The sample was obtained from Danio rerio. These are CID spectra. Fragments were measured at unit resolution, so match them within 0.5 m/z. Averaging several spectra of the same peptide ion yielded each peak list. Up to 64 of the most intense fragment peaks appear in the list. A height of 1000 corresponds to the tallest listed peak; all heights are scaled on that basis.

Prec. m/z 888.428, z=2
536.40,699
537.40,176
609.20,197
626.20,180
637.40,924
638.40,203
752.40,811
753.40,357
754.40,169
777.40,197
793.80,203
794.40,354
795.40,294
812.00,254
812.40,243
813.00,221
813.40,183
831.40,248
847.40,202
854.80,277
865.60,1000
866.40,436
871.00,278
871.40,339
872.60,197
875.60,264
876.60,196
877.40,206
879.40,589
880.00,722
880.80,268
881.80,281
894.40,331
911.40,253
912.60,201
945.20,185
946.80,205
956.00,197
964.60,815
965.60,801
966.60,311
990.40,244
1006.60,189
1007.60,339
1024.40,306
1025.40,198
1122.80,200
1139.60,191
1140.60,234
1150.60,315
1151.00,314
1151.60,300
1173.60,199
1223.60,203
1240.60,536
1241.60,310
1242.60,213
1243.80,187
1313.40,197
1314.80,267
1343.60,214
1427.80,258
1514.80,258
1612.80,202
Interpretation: NFSNYSVVLDTPEYK
Reliability: 99%
Competing matches: nothing close
PTMs: none
Chemical formula: C81H118N18O27
Explained intensity: 52%
Bond coverage: 9 of 14
Annotation: 536.40 (y4), 637.40 (y5), 752.40 (y6), 865.60 (y7), 964.60 (y8), 1150.60 (y10), 1427.80 (y12), 1514.80 (y13), 831.40 (y14++), 626.20 (b5), 812.40 (b7), 911.40 (b8), 1024.40 (b9), 1139.60 (b10), 1240.60 (b11), 847.40 (y7-H2O), 609.20 (b5-NH3), 794.40 (b7-H2O), 1006.60 (b9-H2O), 1223.60 (b11-NH3), 1612.80 (b14-NH3), 879.40 (prec-H2O++), 537.40 (y4 isotope), 638.40 (y5 isotope), 753.40 (y6 isotope), 866.40 (y7 isotope), 1025.40 (b9 isotope), 1241.60 (b11 isotope)